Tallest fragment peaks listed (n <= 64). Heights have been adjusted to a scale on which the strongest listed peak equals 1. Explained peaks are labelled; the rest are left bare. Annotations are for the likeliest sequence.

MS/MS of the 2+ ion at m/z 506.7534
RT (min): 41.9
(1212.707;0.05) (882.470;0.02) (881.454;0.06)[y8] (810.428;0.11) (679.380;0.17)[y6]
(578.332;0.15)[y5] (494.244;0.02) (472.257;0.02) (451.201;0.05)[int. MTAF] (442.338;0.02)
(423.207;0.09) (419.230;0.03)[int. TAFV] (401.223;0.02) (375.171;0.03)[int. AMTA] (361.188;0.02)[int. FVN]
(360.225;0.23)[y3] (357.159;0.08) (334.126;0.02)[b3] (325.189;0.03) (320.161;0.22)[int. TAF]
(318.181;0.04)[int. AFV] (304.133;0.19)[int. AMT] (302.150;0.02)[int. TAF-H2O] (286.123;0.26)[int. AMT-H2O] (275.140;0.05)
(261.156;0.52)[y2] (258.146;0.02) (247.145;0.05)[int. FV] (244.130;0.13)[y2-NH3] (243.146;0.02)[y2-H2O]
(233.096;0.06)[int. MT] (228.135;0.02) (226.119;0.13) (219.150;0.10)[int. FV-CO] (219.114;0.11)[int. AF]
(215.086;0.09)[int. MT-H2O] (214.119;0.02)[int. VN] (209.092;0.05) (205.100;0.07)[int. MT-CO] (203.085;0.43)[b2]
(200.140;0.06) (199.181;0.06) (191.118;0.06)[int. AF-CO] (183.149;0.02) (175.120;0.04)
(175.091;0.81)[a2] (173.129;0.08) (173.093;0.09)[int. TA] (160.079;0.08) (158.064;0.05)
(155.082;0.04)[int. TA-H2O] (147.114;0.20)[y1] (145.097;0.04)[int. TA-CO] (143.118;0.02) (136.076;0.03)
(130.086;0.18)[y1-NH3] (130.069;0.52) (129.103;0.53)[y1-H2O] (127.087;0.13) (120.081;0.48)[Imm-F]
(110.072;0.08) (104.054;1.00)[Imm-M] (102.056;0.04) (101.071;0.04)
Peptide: MAMTAFVNK (prob. 99%)
Modifications: none
Precursor error: +4.0 ppm
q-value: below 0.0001
Protein match: 3-hydroxybutyryl-CoA dehydratase (crt, A0A0B7GTK2)
Protein positions: 242-250
Measured neutral mass: 1011.492 Da
Residues the ladder does not order: A5-F6

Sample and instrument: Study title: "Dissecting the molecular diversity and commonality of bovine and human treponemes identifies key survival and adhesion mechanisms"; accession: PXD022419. Experimental condition: material: cell pellet. Protease for the digest: trypsin. Data acquired on Q Exactive.